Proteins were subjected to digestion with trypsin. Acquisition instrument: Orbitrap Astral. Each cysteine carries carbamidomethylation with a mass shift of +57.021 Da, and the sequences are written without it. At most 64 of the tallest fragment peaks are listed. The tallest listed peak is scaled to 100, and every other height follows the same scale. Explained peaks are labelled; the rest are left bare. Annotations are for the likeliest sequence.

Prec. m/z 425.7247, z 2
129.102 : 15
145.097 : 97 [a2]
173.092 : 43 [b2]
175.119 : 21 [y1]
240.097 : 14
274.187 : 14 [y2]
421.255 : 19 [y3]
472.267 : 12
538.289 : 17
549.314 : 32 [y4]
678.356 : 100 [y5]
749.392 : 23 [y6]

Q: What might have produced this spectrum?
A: TAEQFVR (firm, 99%)